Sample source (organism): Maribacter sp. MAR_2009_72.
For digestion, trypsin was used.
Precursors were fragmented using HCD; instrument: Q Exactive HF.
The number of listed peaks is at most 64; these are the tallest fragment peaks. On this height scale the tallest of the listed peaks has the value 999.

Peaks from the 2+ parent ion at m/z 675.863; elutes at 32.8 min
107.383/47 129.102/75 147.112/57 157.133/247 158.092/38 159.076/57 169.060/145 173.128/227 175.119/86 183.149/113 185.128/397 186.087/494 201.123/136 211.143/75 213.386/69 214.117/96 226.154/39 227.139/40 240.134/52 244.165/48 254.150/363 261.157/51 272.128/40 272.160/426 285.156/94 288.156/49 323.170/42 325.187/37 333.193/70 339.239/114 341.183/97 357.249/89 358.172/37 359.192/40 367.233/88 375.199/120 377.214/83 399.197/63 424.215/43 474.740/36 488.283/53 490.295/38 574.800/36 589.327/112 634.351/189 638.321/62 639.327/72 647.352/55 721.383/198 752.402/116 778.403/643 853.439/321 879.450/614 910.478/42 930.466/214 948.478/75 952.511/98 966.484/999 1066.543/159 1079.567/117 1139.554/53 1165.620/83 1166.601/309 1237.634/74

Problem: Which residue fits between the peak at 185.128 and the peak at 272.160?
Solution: A residue mass of 87.032, that of serine (S), matches the observed gap of 87.032.

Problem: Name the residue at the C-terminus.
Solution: Arginine [R].

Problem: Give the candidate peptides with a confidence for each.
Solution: IASLSTGSGSITTR
Posterior probability: 99%

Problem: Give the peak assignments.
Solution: {"175.119": "y1 +R", "377.214": "y3 +TT", "490.295": "y4 +I", "634.351": "y6 +GS", "721.383": "y7 +S", "778.403": "y8 +G", "879.450": "y9 +T", "966.484": "y10 +S", "1079.567": "y11 +L", "1166.601": "y12 +S", "1237.634": "y13 +A", "185.128": "b2 +IA", "272.160": "b3 +S", "158.092": "y1-NH3", "948.478": "y10-H2O", "474.740": "y10-H2O²⁺", "574.800": "y12-H2O²⁺", "254.150": "b3-H2O", "367.233": "b4-H2O", "157.133": "a2", "244.165": "a3", "159.076": "int AS", "173.128": "int SL-CO", "201.123": "int SL", "288.156": "int SLS", "359.192": "int ASLS"}
Probable co-eluting peptide: GQVNVTYTINNK, charge 2, m/z 675.85; its peaks: y1 147.112, b2 186.087, y2 261.157, b3 285.156, y3 375.199, b4 399.197, y4 488.283, y5 589.327, y7 853.439, y8 952.511, y9 1066.543, y10 1165.620